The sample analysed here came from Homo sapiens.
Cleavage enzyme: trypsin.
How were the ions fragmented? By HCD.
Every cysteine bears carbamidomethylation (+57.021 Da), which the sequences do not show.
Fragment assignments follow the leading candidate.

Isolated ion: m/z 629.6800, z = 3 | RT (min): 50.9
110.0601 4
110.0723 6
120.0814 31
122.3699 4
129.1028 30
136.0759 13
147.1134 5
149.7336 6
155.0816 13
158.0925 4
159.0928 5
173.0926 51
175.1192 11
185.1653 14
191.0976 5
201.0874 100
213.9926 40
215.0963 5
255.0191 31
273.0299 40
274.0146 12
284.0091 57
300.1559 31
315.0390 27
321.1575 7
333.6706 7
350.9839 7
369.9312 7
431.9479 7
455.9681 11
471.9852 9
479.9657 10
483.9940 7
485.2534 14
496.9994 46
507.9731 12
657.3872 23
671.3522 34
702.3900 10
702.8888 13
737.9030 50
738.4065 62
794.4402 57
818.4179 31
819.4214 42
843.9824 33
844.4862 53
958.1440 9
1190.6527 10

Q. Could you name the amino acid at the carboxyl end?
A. Arginine, symbol R.

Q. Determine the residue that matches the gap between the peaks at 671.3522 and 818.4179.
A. Observed 147.0657, residue mass 147.0684, matched to phenylalanine (F).

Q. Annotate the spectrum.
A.
175.1192 y1 +R
485.2534 y3 +FY
671.3522 y5 +SV
818.4179 y6 +F
1190.6527 y9 +MLK
702.3900 y11^2+ +GR
737.9030 y12^2+ +A
794.4402 y13^2+ +I
843.9824 y14^2+ +V
201.0874 b2 +AE
300.1559 b3 +V
158.0925 y1-NH3
321.1575 y2-NH3
173.0926 a2
120.0814 F immonium
136.0759 Y immonium
702.8888 y11^2+ isotope
738.4065 y12^2+ isotope
844.4862 y14^2+ isotope

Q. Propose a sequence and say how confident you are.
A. AEVIAGRMLKFSVFYR, probability 0.99

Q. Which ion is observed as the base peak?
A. What appears at m/z 201.0874 is b2, namely the first 2 residues (AE), charge 1+.

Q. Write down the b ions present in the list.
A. b2 and b3.

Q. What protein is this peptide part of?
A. Phytanoyl-CoA hydroxylase-interacting protein-like (PHYHIPL, Q96FC7), residues 173 to 188.